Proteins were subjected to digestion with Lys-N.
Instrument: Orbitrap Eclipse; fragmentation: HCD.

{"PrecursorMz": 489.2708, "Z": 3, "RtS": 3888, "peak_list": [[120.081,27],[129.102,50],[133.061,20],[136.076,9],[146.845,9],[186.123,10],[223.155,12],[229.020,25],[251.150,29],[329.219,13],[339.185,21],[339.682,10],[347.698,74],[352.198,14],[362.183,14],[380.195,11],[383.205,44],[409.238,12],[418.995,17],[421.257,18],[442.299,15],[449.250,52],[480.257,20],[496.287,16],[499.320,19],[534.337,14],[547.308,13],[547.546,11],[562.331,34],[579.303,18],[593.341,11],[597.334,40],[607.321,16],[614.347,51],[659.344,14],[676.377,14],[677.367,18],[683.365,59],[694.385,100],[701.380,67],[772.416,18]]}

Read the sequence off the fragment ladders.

The precursor appears at m/z 489.2708 with charge 3+; its neutral mass is 1464.791 Da.

y ladder as read from the C-terminus, with water plus a proton (19.018) as the base:
y1 133.061: +114.043 = N
y3 383.205: +250.144 = maybe H + L/I; order not shown
y4 496.287: +113.082 = L/I
y5 597.334: +101.047 = T
y6 694.385: +97.051 = P
Spacing between the final y ion and MH+: 771.41 = a gap (residues unknown)

b fragments, read from the N-terminus, starting with one proton (1.007):
b 329.219: +328.212 = a gap (residues unknown)
b 442.299: +113.080 = L/I
b 499.320: +57.021 = G
b 614.347: +115.027 = D
b 701.380: +87.033 = S
b 772.416: +71.036 = A

That gives {328.212}LGDSAPTL{250.144}N; these steps do not settle the rest. I and L are not distinguished.

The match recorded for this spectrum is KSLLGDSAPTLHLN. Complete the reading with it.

KSL accounts for the 328.212 gap (calc. 328.211).
HL accounts for the 250.144 gap (calc. 250.143).
The peptide's calculated mass is 1464.794 Da.

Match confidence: high
Interpreted peaks:
- 133.06: y_1
- 223.16: LH-CO internal
- 251.15: LH internal
- 329.22: b_3
- 339.19: y_6-NH3++
- 347.70: y_6++
- 352.20: TLH internal
- 383.21: y_3
- 442.30: b_4
- 449.25: PTLH internal
- 496.29: y_4
- 499.32: b_5
- 562.33: PTLHL internal
- 597.33: y_5
- 614.35: b_6
- 676.38: y_6-H2O
- 677.37: y_6-NH3
- 683.37: b_7-H2O
- 694.39: y_6
- 701.38: b_7
- 772.42: b_8